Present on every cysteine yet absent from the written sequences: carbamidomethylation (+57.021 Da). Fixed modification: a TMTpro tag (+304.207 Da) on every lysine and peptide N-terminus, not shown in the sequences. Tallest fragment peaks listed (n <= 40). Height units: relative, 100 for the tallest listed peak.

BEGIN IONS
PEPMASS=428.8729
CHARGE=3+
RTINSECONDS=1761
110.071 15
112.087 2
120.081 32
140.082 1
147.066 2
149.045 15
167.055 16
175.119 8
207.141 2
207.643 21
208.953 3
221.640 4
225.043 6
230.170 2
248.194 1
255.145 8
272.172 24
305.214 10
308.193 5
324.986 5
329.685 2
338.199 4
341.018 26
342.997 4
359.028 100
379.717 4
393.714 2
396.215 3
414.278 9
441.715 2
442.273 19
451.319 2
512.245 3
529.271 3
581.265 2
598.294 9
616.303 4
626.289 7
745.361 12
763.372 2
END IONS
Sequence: HFS(ph)QEPR
Match confidence: very high
Elemental formula: C47[13C]7H83N14[15N]2O18P
Error: -1.2 ppm
Share of listed intensity explained: 41%
Source protein: Pleckstrin homology domain-containing family M member 1 (PLEKHM1, Q9Y4G2)
Measured neutral mass: 1283.597 Da
Fragment matches: [(175.12, "y(1)"), (272.17, "y(2)"), (529.27, "y(4)"), (442.27, "b(1)"), (221.64, "b(1)²⁺"), (255.15, "y(2)-NH3"), (512.25, "y(4)-NH3"), (598.29, "y(5)-H3PO4"), (745.36, "y(6)-H3PO4"), (329.69, "b(3)-H3PO4²⁺"), (393.71, "b(4)-H3PO4²⁺"), (414.28, "a(1)"), (396.22, "precursor-H3PO4³⁺"), (110.07, "Imm-H"), (112.09, "Imm-R-NH3"), (120.08, "Imm-F"), (305.21, "cleaved tag")]

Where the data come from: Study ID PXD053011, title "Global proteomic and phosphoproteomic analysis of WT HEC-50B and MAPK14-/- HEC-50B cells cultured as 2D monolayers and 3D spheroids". Sample species: Homo sapiens. Recorded for this sample: strain: HEC-50B; material: cells; time: 12 days culture; extract: phosphopeptides (Fe-NTA enrichment); mixed conditions: wild type and MAPK14 knockout, 2D monolayer and 3D spheroid; fraction: 1. Protein cleavage by trypsin. The instrument in this experiment was Orbitrap Exploris 480; ions were fragmented by HCD.